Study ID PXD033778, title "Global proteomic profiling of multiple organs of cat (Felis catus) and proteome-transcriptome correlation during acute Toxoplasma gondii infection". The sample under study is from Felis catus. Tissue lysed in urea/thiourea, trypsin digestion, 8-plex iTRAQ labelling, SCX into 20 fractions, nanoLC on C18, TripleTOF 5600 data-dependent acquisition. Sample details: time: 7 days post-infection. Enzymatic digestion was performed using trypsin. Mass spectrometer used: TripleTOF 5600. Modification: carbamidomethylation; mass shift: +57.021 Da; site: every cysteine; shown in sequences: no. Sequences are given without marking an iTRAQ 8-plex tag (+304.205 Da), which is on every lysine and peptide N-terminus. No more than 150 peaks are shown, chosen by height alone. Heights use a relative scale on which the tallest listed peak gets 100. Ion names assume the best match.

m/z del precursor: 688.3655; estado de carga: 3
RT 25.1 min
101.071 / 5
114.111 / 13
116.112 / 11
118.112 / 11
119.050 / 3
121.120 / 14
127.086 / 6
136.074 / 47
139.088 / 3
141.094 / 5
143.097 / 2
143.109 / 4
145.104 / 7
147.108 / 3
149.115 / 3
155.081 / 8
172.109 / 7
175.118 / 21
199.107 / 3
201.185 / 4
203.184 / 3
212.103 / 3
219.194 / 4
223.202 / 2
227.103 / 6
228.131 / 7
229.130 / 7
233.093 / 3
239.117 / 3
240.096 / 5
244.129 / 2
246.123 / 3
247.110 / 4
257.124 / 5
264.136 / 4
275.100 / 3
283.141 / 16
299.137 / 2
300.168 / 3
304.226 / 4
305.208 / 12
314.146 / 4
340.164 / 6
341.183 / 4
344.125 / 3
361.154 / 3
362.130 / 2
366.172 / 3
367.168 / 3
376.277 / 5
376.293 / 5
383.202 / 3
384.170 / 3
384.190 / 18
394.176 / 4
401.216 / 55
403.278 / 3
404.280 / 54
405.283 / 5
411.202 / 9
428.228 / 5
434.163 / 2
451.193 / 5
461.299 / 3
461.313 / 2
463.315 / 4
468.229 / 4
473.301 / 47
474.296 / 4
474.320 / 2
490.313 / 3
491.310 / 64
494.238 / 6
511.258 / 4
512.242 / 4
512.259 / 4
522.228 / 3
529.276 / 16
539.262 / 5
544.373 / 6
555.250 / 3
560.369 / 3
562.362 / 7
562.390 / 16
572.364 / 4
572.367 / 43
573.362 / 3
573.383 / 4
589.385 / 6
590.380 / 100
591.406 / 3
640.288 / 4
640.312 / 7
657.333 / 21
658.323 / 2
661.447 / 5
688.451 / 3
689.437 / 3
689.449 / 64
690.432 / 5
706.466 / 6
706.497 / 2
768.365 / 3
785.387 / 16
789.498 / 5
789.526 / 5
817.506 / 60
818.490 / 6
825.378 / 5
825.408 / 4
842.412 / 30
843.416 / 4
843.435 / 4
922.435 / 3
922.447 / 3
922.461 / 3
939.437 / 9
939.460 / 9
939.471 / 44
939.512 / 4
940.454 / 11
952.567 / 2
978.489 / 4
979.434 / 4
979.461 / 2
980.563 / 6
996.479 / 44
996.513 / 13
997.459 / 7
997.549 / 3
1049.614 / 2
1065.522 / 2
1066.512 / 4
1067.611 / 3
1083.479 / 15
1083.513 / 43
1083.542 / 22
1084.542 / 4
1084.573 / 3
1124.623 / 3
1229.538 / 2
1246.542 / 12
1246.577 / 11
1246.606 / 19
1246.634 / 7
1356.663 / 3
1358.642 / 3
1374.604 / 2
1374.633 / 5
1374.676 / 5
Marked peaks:
- immonium Q, 101.071
- reporter, 114.111
- reporter, 116.112
- reporter, 118.112
- reporter, 121.120
- internal-GP-CO, 127.086
- immonium Y, 136.074
- internal-GP, 155.081
- y_1, 175.118
- internal-PE-CO, 199.107
- internal-GPG, 212.103
- internal-PE, 227.103
- internal-QQ-CO, 229.130
- internal-QQ, 257.124
- internal-PGQ, 283.141
- internal-SGPG, 299.137
- internal-GQQ, 314.146
- internal-GPGQ, 340.164
- y_3-H2O, 383.202
- y_3-NH3, 384.190
- y_3, 401.216
- b_1, 404.280
- b_1 iso1, 405.283
- a_2, 463.315
- b_2-H2O, 473.301
- b_2, 491.310
- y_4-H2O, 511.258
- y_4-NH3, 512.242
- y_4, 529.276
- a_3, 562.390
- b_3-H2O, 572.367
- b_3, 590.380
- y_5-NH3, 640.312
- y_5, 657.333
- y_6-NH3, 768.365
- y_6, 785.387
- b_5, 817.506
- y_7-NH3, 825.378
- y_7, 842.412
- y_7 iso1, 843.416
- y_8-NH3, 922.435
- y_8, 939.460
- y_9-NH3, 979.461
- b_6, 980.563
- y_9, 996.479
- b_7, 1067.611
- y_10, 1083.513
- b_8, 1124.623
- y_11-NH3, 1229.538
- y_11, 1246.577
- y_12, 1374.633
Leading candidate: VSVVQYSGPGQQQPER [high, 99%]
PTMs: only the fixed ones | Elemental formula: C82[13C]7H143N26[15N]O29 | Calculated mass: 2062.0750 Da | Precursor mass error: -0.2 ppm | Share of listed intensity explained: 62% | Bonds covered: 14 of 15 | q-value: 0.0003 | Residues whose order the peaks leave open: P14-E15